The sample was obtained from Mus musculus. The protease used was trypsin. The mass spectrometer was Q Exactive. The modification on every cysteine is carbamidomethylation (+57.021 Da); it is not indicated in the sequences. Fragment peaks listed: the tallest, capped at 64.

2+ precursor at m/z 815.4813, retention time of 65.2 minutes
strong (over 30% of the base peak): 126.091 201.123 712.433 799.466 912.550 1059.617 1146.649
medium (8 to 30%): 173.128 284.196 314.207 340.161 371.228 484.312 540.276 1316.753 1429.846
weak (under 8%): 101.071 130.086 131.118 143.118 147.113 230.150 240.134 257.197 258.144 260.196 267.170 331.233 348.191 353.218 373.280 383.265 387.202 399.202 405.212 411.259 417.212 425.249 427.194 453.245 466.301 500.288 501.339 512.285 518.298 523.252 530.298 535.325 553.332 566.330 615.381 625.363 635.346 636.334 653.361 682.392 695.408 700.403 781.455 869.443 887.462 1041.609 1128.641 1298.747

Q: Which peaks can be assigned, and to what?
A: 147.113 y1+ | 260.196 y2+ | 373.280 y3+ | 501.339 y4+ | 615.381 y5+ | 712.433 y6+ | 799.466 y7+ | 912.550 y8+ | 1059.617 y9+ | 1146.649 y10+ | 1316.753 y11+ | 1429.846 y12+ | 201.123 b2+ | 314.207 b3+ | 484.312 b4+ | 130.086 y1-NH3+ | 695.408 y6-NH3+ | 781.455 y7-H2O+ | 1041.609 y9-H2O+ | 1128.641 y10-H2O+ | 1298.747 y11-H2O+ | 466.301 b4-H2O+ | 553.332 b5-H2O+ | 700.403 b6-H2O+ | 173.128 a2+ | 230.150 internal-K[Acetyl]S-CO | 240.134 internal-K[Acetyl]S-H2O | 258.144 internal-K[Acetyl]S | 284.196 internal-LK[Acetyl] | 340.161 internal-PNQ | 348.191 internal-SFL | 353.218 internal-LK[Acetyl]S-H2O | 371.228 internal-LK[Acetyl]S | 383.265 internal-VLK[Acetyl] | 387.202 internal-K[Acetyl]SF-H2O | 405.212 internal-K[Acetyl]SF | 427.194 internal-SPNQ | 453.245 internal-PNQI | 518.298 internal-LK[Acetyl]SF | 566.330 internal-PNQIL | 101.071 imm(Q) | 126.091 imm(K(ac)-NH3) | 143.118 imm(K(ac))

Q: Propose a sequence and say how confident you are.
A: TVLK[Acetyl]SFLSPNQILK [99%]